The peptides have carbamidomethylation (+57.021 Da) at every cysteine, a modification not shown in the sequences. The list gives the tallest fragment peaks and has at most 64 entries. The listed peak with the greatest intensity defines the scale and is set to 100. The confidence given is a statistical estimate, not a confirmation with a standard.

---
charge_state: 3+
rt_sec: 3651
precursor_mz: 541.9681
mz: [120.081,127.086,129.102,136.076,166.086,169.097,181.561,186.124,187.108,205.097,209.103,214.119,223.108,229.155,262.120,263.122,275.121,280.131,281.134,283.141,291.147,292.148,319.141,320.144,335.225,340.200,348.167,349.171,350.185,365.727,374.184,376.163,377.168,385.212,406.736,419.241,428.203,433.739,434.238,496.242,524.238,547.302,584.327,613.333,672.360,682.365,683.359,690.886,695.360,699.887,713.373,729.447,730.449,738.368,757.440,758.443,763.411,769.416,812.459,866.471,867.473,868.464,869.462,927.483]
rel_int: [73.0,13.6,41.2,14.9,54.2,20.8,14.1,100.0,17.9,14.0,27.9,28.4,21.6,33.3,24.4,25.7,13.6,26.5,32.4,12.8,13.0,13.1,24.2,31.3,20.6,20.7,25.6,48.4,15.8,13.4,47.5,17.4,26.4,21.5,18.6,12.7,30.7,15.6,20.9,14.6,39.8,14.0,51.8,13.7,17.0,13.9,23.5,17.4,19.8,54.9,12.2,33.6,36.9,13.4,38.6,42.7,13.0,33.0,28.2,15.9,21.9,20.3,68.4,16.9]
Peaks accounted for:
ion	m/z
y1 +F	166.086
y3 +HA	374.184
y5 +PI	584.327
y6 +E	713.373
b8	812.459
b8++	406.736
y6-H2O	695.360
imm F	120.081
Best hit: AKKNAALDVEPIHAF
Probability: 90%
Modifications: none
Formula: C74H118N20O21
Calculated monoisotopic mass: 1622.8780 Da
From protein: Striatin-4 (STRN4, Q9NRL3)
Residues: 473-487
Specificity: one end was not made by the enzyme
Order not fixed by the main ion series: A1-D8, P11-I12, H13-A14

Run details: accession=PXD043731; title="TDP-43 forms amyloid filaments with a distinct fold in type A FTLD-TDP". Biological source: Homo sapiens. The enzyme used for digestion was chymotrypsin. The fragmentation method was HCD, and the measurements were made on Orbitrap Eclipse.